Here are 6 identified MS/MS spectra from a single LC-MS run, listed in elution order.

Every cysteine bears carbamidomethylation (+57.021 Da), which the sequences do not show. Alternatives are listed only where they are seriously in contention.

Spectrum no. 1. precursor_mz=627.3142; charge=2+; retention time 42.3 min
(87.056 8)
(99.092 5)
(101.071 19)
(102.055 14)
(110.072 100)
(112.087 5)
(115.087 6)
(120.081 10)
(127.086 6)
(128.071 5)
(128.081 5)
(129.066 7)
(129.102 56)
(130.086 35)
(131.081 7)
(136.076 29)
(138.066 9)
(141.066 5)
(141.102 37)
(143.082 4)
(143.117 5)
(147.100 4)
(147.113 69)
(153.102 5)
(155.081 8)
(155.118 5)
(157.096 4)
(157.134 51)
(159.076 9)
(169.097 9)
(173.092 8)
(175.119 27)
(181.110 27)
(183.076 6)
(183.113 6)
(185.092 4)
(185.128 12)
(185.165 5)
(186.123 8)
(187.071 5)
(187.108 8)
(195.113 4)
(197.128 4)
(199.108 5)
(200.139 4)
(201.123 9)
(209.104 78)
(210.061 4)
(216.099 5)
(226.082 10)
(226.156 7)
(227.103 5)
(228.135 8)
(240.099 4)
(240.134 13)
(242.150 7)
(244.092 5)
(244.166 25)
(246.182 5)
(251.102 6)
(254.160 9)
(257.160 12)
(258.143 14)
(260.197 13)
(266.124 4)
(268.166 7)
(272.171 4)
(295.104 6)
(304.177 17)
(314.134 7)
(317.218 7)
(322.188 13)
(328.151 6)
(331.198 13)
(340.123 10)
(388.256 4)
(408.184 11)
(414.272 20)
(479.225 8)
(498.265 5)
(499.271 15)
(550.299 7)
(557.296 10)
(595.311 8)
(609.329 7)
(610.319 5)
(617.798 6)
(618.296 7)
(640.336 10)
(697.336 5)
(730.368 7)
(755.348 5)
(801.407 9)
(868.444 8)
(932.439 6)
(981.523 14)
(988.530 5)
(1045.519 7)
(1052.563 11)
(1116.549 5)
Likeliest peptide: HAILDM[+15.9949]PESPK (confidence 0.99)
Species: Caenorhabditis elegans
What each peak is: 102.055 = immonium E, 110.072 = immonium H, 129.102 = y_1-18, 130.086 = y_1-17, 147.113 = y_1, 181.110 = a_2, 209.104 = b_2, 226.156 = y_2-18, 244.166 = y_2, 304.177 = b_3-18, 314.134 = internal PES, 322.188 = b_3, 331.198 = y_3, 550.299 = b_5, 557.296 = y_5, 595.311 = precursor-64^2, 697.336 = b_6, 868.444 = y_8-64, 932.439 = y_8, 981.523 = y_9-64, 1045.519 = y_9, 1052.563 = y_10-64

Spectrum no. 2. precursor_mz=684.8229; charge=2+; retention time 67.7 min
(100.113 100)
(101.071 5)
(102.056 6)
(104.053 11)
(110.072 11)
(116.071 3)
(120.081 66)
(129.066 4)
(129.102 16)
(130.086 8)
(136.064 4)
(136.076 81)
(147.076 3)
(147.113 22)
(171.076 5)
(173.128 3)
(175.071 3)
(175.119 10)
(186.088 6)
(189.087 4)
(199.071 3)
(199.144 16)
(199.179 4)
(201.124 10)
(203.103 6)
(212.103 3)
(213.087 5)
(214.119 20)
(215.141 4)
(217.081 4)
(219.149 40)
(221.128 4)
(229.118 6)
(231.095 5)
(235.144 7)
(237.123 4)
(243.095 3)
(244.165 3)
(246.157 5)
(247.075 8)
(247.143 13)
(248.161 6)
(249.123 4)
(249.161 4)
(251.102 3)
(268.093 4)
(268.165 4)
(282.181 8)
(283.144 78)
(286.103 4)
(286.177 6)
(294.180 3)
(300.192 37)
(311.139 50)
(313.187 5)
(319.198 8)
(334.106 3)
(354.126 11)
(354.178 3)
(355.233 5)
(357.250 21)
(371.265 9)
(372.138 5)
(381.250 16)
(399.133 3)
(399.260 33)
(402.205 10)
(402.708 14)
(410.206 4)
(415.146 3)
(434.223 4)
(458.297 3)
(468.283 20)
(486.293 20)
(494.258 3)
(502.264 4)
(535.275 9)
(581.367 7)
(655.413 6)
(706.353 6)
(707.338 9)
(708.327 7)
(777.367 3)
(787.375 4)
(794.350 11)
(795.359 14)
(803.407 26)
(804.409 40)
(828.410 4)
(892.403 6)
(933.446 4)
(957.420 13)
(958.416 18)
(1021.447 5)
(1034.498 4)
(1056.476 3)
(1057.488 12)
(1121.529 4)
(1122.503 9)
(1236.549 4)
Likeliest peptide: VFTEDDM[+15.9949]GTPLK (confidence 0.99)
Species: Caenorhabditis elegans
What each peak is: 102.056 = immonium E, 104.053 = immonium M, 120.081 = immonium F, 129.102 = y_1-18, 130.086 = y_1-17, 147.113 = y_1, 219.149 = a_2, 247.143 = b_2, 357.250 = y_3, 458.297 = y_4, 777.367 = y_7, 828.410 = y_8-64, 892.403 = y_8, 1021.447 = y_9, 1122.503 = y_10

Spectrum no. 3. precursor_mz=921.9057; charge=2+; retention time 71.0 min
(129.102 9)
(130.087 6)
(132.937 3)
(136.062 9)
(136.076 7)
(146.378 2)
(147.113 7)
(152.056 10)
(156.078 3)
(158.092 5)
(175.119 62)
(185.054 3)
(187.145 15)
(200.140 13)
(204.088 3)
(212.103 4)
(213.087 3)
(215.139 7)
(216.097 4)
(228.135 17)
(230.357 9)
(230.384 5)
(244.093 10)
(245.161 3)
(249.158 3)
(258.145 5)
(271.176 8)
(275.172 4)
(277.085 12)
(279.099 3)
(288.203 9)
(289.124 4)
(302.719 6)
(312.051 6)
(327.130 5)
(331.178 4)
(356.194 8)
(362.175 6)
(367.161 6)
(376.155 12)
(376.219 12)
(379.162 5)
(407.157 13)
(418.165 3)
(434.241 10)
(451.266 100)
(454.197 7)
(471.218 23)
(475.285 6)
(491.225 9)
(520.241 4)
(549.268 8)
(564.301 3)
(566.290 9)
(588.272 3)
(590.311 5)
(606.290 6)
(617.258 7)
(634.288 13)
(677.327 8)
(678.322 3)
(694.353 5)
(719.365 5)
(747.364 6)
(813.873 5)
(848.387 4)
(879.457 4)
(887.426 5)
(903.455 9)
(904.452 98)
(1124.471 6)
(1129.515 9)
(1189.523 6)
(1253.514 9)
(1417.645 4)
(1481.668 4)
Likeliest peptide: TIM[+15.9949]EVEEM[+15.9949]EEDVTQK (confidence 0.90)
Species: Caenorhabditis elegans
What each peak is: 129.102 = y_1-18, 130.087 = y_1-17, 147.113 = y_1, 187.145 = a_2, 215.139 = b_2, 258.145 = y_2-17, 275.172 = y_2, 362.175 = b_3, 376.219 = y_3, 475.285 = y_4, 491.225 = b_4, 590.311 = y_5, 719.365 = y_6, 848.387 = b_7, 1124.471 = y_9, 1189.523 = y_10-64, 1253.514 = b_10

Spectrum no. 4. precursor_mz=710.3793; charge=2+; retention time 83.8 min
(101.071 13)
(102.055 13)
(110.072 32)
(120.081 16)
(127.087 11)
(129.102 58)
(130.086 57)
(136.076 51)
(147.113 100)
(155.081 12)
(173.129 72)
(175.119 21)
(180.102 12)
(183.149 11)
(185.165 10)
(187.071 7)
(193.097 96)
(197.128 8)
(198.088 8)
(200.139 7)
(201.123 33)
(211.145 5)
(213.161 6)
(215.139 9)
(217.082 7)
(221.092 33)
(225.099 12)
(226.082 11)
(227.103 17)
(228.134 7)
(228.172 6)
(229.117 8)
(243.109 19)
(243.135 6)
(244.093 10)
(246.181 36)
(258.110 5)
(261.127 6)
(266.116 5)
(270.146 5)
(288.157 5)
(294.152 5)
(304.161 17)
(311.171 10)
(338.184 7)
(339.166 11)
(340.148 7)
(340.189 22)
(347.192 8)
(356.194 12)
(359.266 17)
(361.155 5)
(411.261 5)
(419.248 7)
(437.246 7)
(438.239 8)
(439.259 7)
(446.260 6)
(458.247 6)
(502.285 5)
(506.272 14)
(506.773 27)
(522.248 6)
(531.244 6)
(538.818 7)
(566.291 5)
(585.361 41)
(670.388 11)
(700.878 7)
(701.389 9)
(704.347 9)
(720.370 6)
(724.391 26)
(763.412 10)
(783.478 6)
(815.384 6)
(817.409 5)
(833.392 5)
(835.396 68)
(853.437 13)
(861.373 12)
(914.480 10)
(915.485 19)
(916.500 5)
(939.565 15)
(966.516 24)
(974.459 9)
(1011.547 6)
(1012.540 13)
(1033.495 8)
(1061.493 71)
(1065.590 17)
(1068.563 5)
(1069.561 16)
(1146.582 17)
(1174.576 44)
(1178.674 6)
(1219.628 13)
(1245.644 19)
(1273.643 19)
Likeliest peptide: SLSEFRDPELVK (confidence 0.99)
Species: Caenorhabditis elegans
What each peak is: 102.055 = immonium E, 120.081 = immonium F, 129.102 = y_1-18, 130.086 = y_1-17, 147.113 = y_1, 173.129 = a_2, 201.123 = b_2, 228.172 = y_2-18, 246.181 = y_2, 270.146 = b_3-18, 288.157 = b_3, 340.189 = internal PEL, 359.266 = y_3, 439.259 = internal PELV, 502.285 = y_8^2, 522.248 = b_9-18^2, 531.244 = b_9^2, 585.361 = y_5, 720.370 = b_6, 835.396 = b_7, 1033.495 = a_9, 1061.493 = b_9, 1146.582 = a_10, 1174.576 = b_10, 1219.628 = y_10, 1245.644 = a_11, 1273.643 = b_11
Probably mixed in: QNIVIEPAHPFR, charge 2, m/z 710.89; its peaks: 175.119 = y_1, 243.109 = b_2, 356.194 = b_3, 724.391 = y_6, 853.437 = y_7, 966.516 = y_8, 1065.590 = y_9, 1178.674 = y_10

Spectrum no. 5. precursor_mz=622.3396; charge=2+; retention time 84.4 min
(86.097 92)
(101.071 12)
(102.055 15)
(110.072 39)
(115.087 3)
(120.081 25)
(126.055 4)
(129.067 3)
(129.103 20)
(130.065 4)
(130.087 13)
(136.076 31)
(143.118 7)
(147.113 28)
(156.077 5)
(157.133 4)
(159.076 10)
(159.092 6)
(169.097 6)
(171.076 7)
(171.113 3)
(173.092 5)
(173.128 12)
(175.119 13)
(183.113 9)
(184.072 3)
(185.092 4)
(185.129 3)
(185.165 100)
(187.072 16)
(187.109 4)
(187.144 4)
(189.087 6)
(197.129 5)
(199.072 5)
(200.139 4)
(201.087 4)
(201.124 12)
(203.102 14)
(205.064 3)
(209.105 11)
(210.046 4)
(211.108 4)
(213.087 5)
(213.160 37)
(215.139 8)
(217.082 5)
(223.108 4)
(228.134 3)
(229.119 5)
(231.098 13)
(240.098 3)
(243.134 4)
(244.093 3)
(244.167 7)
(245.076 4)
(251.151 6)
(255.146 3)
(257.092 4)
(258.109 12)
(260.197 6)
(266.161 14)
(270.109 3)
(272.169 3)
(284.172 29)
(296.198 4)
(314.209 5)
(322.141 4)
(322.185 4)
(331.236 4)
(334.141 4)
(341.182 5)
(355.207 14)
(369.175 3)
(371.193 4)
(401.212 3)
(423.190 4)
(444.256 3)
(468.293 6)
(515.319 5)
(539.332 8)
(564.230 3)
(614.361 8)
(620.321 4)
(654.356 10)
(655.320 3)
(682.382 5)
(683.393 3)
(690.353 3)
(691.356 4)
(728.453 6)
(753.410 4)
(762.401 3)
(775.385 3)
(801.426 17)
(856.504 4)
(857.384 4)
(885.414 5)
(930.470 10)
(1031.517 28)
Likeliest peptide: VITEFDALAHK (confidence 0.99)
Species: Caenorhabditis elegans
What each peak is: 86.097 = immonium L/I, 102.055 = immonium E, 110.072 = immonium H, 120.081 = immonium F, 129.103 = y_1-18, 130.087 = y_1-17, 147.113 = y_1, 157.133 = internal AL-28, 159.076 = internal DA-28, 185.129 = internal AL, 185.165 = a_2, 187.072 = internal DA, 187.144 = internal IT-28, 197.129 = internal IT-18, 203.102 = internal TE-28, 209.105 = internal AH, 213.087 = internal TE-18, 213.160 = b_2, 215.139 = internal IT, 231.098 = internal TE, 266.161 = y_2-18, 284.172 = y_2, 296.198 = b_3-18, 314.209 = b_3, 322.185 = internal LAH, 334.141 = internal FDA, 355.207 = y_3, 371.193 = internal DALA, 401.212 = y_7^2, 468.293 = y_4, 539.332 = y_5, 654.356 = y_6, 801.426 = y_7, 930.470 = y_8, 1031.517 = y_9

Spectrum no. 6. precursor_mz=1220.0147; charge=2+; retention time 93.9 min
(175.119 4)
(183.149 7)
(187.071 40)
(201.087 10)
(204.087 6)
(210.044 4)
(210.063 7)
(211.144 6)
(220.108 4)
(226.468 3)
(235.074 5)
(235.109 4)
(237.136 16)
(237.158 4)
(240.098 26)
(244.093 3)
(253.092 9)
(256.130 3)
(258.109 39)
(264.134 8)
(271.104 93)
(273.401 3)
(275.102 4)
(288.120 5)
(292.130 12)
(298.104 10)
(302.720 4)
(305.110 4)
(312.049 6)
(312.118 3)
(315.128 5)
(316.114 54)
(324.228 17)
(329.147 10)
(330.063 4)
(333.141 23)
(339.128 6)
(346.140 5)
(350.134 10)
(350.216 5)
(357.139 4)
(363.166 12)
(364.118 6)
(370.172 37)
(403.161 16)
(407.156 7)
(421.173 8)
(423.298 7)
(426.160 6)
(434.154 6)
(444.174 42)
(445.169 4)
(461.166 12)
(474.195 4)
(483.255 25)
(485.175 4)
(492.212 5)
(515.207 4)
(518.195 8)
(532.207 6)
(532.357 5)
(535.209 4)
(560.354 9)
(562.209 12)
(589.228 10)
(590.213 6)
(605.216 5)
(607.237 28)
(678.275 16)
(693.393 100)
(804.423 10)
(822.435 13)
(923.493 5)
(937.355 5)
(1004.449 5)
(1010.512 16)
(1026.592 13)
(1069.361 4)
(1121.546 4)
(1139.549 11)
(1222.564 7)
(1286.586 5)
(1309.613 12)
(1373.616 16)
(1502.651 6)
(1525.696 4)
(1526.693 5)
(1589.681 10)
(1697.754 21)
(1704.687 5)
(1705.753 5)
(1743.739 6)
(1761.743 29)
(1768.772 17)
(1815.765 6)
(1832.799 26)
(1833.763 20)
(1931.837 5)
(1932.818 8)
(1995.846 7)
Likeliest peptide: DAEQYAGDSESM[+15.9949]ESTEPIIVHD (confidence 0.99)
Species: Caenorhabditis elegans
What each peak is: 183.149 = internal PI-28, 187.071 = b_2, 201.087 = internal AE, 211.144 = internal PI, 235.074 = internal SM[+15.9949], 235.109 = internal YA, 237.136 = internal VH, 240.098 = internal EQ-18, 244.093 = internal AGD, 253.092 = y_2-18, 258.109 = internal EQ, 264.134 = internal QY-28, 271.104 = y_2, 288.120 = a_3, 292.130 = internal QY, 298.104 = b_3-18, 316.114 = b_3, 324.228 = internal PII, 329.147 = internal AEQ, 350.216 = internal IVH, 363.166 = internal QYA, 364.118 = internal ESM[+15.9949], 370.172 = y_3, 403.161 = internal EQY-18, 407.156 = internal YAGD, 421.173 = internal EQY, 423.298 = internal PIIV, 426.160 = b_4-18, 444.174 = b_4, 483.255 = y_4, 492.212 = internal AEQY, 560.354 = internal PIIVH, 589.228 = b_5-18, 590.213 = b_5-17, 607.237 = b_5, 678.275 = b_6, 693.393 = y_6, 804.423 = y_7-18, 822.435 = y_7, 923.493 = y_8, 937.355 = b_9, 1010.512 = y_9, 1121.546 = y_10-18, 1139.549 = y_10, 1286.586 = y_11, 1373.616 = y_12, 1502.651 = y_13, 1525.696 = y_14-64, 1526.693 = y_14-64 iso1, 1589.681 = y_14, 1697.754 = y_16-64, 1743.739 = y_16-18, 1761.743 = y_16, 1832.799 = y_17, 1995.846 = y_18

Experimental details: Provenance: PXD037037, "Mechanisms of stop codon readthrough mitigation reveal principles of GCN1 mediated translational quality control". Organisms in this study: Caenorhabditis elegans and Homo sapiens. Proteins were digested with trypsin. The fragmentation method was HCD, and the measurements were made on Q Exactive HF.